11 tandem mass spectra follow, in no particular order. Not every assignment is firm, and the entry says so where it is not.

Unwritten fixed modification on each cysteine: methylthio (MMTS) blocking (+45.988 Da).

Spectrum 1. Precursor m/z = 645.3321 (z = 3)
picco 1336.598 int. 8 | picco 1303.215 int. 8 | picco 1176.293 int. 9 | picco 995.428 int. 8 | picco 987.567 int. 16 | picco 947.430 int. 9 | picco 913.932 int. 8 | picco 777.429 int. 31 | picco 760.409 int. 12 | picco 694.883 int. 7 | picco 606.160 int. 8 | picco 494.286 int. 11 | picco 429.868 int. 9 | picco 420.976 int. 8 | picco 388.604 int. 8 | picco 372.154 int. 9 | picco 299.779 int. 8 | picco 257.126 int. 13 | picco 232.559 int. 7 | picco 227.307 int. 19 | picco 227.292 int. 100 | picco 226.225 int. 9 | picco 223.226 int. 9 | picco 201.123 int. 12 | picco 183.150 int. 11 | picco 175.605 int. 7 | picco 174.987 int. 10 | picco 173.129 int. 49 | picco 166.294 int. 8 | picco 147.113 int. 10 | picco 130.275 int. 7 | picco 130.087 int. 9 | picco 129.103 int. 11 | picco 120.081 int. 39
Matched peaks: none
Putative peptide: no reliable match

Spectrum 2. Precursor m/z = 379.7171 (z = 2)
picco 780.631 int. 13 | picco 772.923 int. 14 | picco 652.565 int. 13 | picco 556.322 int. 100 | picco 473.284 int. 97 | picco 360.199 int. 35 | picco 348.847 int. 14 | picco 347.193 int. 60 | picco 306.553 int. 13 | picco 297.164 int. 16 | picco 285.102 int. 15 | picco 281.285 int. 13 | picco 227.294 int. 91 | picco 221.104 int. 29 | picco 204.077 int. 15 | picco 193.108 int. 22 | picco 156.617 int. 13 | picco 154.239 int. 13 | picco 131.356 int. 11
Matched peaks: none
Putative peptide: no reliable match

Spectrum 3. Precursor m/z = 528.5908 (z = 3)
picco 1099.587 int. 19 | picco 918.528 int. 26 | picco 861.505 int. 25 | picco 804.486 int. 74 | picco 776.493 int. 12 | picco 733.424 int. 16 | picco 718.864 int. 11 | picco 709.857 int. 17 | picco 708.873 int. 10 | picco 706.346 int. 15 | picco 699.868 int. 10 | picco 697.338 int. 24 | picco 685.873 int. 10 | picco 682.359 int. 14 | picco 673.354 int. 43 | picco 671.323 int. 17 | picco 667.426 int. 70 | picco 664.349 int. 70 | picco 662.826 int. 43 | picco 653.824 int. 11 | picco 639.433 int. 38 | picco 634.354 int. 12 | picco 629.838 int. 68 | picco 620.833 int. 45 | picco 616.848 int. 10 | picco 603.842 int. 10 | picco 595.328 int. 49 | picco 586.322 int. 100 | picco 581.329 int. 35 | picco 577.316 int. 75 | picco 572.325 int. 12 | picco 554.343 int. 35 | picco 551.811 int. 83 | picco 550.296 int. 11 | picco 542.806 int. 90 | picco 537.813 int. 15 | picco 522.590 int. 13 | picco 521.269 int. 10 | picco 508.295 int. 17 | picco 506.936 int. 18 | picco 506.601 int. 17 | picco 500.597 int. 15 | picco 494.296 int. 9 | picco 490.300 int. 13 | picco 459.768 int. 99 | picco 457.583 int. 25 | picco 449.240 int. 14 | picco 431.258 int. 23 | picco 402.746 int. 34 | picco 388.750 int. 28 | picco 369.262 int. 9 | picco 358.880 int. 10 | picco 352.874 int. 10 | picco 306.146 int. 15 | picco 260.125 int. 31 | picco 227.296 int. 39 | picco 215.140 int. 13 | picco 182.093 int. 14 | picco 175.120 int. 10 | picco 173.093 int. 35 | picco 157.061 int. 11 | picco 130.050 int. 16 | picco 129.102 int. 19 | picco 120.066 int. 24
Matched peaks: none
Putative peptide: unassigned

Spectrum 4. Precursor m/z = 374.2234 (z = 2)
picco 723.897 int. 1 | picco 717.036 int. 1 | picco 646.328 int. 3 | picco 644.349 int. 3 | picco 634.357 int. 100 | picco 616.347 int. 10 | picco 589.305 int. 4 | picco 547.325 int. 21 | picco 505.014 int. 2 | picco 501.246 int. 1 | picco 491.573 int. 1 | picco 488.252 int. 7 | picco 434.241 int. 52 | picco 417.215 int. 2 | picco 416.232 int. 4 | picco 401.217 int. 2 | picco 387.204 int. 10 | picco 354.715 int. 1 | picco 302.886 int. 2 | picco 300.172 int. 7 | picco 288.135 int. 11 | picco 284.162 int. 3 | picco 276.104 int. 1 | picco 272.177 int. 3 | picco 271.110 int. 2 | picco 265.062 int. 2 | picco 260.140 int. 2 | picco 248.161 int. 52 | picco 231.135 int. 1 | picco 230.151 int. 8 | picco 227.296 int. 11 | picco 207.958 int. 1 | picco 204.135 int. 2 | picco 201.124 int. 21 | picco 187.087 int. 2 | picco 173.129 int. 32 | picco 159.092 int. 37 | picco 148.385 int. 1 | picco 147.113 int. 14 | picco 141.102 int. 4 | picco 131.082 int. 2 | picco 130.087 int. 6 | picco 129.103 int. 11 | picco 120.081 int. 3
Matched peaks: none
Putative peptide: unassigned

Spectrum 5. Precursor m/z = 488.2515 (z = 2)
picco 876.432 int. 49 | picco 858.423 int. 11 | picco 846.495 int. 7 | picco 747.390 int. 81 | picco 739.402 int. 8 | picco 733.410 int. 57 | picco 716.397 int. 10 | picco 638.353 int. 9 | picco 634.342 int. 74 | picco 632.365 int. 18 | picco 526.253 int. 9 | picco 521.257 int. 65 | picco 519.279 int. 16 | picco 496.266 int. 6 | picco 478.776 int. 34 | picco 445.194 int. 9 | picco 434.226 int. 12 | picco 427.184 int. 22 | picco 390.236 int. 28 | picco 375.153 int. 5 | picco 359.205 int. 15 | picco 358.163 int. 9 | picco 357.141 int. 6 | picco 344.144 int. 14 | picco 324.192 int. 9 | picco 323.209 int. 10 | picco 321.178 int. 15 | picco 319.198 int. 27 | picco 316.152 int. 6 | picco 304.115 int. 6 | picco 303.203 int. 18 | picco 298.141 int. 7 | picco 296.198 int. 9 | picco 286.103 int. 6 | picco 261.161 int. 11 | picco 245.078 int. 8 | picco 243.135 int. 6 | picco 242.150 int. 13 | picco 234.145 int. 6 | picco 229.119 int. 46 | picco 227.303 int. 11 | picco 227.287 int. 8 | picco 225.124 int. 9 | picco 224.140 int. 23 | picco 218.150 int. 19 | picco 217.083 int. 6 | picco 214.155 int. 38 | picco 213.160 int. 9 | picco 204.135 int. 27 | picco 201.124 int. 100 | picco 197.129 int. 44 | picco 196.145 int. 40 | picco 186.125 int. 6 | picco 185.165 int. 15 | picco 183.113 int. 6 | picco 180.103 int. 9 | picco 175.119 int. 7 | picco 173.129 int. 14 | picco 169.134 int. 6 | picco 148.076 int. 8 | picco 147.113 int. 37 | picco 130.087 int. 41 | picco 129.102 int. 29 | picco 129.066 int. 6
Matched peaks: none
Putative peptide: unassigned

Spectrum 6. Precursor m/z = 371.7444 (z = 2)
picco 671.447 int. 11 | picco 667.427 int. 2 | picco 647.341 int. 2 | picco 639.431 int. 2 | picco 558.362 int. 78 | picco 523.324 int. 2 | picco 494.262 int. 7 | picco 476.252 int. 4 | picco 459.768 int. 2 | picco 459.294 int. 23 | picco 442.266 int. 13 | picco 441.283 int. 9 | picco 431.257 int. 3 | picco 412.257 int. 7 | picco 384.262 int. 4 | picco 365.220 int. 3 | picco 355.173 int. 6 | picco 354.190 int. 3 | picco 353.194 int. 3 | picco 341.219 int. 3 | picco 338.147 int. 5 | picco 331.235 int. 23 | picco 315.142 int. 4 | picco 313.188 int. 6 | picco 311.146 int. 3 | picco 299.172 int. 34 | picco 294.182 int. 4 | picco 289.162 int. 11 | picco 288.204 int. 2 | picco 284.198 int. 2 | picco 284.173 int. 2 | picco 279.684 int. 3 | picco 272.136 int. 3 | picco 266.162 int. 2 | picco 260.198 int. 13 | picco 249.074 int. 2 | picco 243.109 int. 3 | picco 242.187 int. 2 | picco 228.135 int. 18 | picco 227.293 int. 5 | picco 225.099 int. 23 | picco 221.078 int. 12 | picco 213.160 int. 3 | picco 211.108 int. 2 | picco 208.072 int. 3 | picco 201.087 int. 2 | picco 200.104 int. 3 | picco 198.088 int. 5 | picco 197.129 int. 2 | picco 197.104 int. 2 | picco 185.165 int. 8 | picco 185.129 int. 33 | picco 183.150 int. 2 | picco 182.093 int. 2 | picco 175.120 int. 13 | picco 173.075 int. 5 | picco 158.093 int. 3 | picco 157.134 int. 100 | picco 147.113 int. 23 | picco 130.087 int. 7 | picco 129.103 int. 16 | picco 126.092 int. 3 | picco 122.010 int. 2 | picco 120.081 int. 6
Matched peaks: y1 +K 147.113, y2 +L 260.198, y3 +A 331.235, y4 +Q 459.294, y5 +V 558.362, y5 2+ 279.684, y6 +L 671.447, b2 +AL 185.129, b3 +V 284.198, b4 +Q 412.257, y1-H2O 129.103, y1-NH3 130.087, y2-H2O 242.187, y4-H2O 441.283, y4-NH3 442.266, a2 157.134, a4 384.262, int. LV-CO 185.165, int. QA 200.104, int. LV 213.160, int. VQ 228.135, int. VQA 299.172, int. QAL 313.188, int. LVQ 341.219
Putative peptide: ALVQALK
Conf.: fairly high

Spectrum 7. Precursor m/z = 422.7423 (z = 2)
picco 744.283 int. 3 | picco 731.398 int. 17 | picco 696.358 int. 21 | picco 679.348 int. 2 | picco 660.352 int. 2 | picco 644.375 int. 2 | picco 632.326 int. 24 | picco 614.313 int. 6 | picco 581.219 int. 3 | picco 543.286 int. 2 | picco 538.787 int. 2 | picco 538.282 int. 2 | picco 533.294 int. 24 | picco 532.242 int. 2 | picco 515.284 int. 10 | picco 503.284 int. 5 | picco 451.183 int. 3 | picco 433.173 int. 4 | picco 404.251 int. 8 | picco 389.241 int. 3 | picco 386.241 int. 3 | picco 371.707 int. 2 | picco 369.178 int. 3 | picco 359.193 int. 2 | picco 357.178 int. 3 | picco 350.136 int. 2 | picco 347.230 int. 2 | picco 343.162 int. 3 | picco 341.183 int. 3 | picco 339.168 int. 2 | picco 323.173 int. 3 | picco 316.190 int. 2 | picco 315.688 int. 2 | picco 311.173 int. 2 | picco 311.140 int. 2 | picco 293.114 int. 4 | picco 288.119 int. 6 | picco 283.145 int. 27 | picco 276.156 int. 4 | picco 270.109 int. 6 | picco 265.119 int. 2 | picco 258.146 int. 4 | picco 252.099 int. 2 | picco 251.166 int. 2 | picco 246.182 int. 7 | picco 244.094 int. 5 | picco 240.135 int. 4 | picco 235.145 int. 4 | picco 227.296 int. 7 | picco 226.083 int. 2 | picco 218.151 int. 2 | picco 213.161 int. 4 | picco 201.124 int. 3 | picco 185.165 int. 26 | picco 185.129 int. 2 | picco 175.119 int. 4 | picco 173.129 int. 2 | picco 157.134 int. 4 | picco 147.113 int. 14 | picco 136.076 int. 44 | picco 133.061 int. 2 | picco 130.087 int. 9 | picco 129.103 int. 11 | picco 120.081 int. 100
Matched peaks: y1 +K 147.113, y2 +E 276.156, y3 +L 389.241, y4 +N 503.284, y5 +E 632.326, y6 +V 731.398, b2 +LV 213.161, y1-H2O 129.103, y1-NH3 130.087, y2-H2O 258.146, y5-H2O 614.313, a2 185.165, int. ENL-H2O 339.168, int. VEN 343.162, int. ENL 357.178
Putative peptide: LVENLEK
Conf.: fairly high

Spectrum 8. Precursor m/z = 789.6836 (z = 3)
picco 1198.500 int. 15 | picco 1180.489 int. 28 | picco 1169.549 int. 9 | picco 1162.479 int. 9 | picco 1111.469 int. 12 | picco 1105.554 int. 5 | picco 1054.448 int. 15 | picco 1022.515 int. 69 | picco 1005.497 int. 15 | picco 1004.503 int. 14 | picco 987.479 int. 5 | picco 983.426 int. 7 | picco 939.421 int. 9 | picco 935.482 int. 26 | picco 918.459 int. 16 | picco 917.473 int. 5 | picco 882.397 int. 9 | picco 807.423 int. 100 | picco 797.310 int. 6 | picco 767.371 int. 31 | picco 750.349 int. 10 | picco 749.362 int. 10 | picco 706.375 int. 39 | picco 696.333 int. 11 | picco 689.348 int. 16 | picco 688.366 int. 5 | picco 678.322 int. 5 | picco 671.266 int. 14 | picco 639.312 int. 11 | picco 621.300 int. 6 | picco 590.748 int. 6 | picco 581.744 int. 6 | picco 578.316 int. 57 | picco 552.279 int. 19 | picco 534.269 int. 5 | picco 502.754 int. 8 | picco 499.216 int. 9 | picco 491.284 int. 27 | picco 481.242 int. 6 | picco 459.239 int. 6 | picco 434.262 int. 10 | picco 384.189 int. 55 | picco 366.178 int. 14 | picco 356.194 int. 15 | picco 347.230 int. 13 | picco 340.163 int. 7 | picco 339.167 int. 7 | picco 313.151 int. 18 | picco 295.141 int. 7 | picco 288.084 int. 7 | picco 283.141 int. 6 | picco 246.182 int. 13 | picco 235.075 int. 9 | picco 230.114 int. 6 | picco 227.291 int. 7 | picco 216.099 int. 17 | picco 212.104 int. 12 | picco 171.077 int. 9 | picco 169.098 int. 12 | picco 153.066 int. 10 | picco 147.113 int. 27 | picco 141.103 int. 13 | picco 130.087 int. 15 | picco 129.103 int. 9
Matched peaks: none
Putative peptide: not identified

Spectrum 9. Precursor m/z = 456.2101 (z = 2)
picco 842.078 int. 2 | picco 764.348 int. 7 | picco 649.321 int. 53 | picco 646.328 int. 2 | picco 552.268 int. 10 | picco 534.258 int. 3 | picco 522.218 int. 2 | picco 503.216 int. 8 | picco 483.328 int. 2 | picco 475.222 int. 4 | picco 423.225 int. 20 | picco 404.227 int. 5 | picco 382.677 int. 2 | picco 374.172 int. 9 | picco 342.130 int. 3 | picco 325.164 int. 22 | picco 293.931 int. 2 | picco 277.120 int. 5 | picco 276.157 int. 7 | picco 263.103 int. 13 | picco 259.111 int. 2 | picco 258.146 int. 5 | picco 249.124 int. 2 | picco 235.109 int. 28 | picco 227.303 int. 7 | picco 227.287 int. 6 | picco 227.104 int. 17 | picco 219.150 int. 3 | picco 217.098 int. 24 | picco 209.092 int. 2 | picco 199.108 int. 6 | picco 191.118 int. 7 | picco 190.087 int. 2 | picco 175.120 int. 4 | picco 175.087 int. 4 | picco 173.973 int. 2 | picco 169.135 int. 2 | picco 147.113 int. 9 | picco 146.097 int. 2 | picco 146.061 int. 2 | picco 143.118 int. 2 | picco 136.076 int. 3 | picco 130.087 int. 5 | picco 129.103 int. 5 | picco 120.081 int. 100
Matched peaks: none
Putative peptide: unknown

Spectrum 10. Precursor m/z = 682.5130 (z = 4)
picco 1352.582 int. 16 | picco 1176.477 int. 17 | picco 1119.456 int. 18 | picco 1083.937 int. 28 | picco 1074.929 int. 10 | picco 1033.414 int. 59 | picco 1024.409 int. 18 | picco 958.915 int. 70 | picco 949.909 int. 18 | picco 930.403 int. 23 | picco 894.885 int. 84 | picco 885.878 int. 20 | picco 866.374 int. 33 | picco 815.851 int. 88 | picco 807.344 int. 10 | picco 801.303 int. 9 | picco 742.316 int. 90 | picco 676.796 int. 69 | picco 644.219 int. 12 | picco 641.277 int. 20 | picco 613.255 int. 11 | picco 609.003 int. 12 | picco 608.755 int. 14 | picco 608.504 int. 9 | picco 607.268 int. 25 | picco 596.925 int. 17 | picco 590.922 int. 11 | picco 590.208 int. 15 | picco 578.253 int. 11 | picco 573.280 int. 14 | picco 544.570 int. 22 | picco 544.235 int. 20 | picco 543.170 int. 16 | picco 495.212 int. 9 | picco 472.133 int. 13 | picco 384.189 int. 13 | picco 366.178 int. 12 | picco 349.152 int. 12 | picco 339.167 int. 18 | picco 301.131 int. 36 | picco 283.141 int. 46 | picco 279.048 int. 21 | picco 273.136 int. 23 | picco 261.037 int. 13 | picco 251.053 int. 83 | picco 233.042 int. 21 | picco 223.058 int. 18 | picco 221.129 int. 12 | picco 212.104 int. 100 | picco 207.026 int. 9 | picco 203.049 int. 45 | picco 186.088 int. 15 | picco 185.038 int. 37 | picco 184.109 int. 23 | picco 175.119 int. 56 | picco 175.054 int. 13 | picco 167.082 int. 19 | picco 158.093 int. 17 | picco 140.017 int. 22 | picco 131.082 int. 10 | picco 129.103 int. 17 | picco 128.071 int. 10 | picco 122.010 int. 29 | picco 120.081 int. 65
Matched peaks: none
Putative peptide: none found

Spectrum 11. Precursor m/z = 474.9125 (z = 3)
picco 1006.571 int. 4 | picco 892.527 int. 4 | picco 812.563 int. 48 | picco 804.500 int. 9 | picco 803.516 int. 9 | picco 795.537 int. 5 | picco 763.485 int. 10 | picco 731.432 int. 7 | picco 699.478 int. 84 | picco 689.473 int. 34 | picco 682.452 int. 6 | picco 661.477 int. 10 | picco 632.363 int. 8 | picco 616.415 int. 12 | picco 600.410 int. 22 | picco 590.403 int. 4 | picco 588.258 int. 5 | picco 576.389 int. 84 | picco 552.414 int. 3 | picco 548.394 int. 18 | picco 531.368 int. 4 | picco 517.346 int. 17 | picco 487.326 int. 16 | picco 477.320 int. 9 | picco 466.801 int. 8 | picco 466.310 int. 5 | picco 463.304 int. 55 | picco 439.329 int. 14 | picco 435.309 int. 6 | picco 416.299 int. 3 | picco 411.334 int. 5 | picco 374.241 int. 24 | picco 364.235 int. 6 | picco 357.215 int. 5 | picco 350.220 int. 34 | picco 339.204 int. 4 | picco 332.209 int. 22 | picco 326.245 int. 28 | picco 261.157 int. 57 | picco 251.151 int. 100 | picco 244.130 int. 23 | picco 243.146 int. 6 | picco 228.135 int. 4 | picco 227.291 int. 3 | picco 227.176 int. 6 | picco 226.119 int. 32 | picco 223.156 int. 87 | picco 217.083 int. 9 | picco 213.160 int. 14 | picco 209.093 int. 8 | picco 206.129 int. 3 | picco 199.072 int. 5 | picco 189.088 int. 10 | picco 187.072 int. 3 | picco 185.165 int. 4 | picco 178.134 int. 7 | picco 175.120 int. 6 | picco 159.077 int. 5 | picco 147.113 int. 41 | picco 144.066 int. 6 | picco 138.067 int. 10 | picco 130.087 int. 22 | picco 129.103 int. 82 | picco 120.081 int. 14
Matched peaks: none
Putative peptide: unknown

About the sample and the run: Organism: Arabidopsis thaliana. Sample details: strain: Col-0; material: seedlings, 7-day-old; extract: streptavidin pull-down of biotinylated proteins, on-bead trypsin digest. Cleaved with trypsin. The fragmentation method was HCD, and the measurements were made on Orbitrap Exploris 480.